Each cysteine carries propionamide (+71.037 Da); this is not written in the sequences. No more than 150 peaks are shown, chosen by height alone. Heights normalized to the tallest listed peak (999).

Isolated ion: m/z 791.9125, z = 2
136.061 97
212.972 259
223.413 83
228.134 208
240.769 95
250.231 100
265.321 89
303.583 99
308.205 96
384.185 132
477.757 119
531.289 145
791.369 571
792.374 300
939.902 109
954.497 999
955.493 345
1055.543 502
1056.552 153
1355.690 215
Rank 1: VQGSGVTPPQTPTGTR
Conf.: 90%
PTMs: none
Monoisotopic mass: 1581.8111 Da
Backbone bonds with an ion: 4 of 15
From protein: Pyridoxal-dependent decarboxylase domain-containing protein 1 (PDXDC1, A7MBC2)
Location: 682-697
Organism: Bos taurus
Precursor neutral mass: 1581.810 Da
Stretches of unproven order: V1-Q2, G3-V6, P8-T11, P12-R16
Fragment matches: b2 at 228.134 | y9^2+ at 477.757 | y5 at 531.289 | y9 at 954.497 | y9 M+1 at 955.493 | y10 at 1055.543 | y10 M+1 at 1056.552 | y14 at 1355.690

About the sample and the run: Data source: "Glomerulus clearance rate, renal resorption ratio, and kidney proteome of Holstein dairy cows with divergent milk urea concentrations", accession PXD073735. The biological source of the sample is Bos taurus. Recorded for this sample: strain: German Holstein; material: kidney cortex and medulla; medium: total mixed ration, 15% crude protein. Cleaved with trypsin. Data were collected on Q Exactive HF.